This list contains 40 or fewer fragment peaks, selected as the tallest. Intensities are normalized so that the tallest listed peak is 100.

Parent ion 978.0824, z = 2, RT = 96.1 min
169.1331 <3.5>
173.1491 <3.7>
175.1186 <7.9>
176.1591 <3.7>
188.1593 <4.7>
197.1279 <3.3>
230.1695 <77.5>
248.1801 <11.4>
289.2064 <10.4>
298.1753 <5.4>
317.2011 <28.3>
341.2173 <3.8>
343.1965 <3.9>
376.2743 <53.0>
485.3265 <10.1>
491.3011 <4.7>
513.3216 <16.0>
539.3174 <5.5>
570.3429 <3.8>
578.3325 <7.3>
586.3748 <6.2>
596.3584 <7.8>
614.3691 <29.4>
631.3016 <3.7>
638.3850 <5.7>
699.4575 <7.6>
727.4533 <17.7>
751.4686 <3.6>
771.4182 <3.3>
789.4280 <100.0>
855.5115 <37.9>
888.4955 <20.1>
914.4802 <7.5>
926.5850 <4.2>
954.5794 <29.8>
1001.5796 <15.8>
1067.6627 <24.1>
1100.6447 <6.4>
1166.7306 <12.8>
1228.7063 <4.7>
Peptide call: (+229.16)-SPVTIQVLVPNSDK(+229.16)
Confidence: 99%
Lower-ranked matches: n/a
Elemental formula: C82[13C]8H153N19[15N]2O26 | Error: -0.1 ppm | Share of listed intensity explained: 92% | Backbone bonds with an ion: 11 of 13 | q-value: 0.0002 | Organism: Drosophila melanogaster | Order not fixed by the main ion series: P2-V3, P10-N11
Peak assignments: internal PV-CO (169.1331), internal PV (197.1279), whole tag (230.1695), a1 (289.2064), internal PVT (298.1753), b1 (317.2011), internal IQV (341.2173), internal TIQ (343.1965), y1 (376.2743), a3 (485.3265), y2 (491.3011), b3 (513.3216), internal PVTIQ (539.3174), y3 (578.3325), a4 (586.3748), b4-H2O (596.3584), b4 (614.3691), internal PVTIQV (638.3850), a5 (699.4575), b5 (727.4533), y5-H2O (771.4182), y5 (789.4280), b6 (855.5115), y6 (888.4955), a7 (926.5850), b7 (954.5794), y7 (1001.5796), b8 (1067.6627), y8 (1100.6447), b9 (1166.7306), y9 (1228.7063)

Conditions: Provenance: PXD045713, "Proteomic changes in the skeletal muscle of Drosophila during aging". Sample from Drosophila melanogaster. Sample details: run type: fraction series; strain: w1118; material: thorax (skeletal muscle), male; mixed conditions: age 1 week and 8 weeks; fraction: 2. Digested with trypsin. Fragmentation: HCD; instrument: Orbitrap Fusion.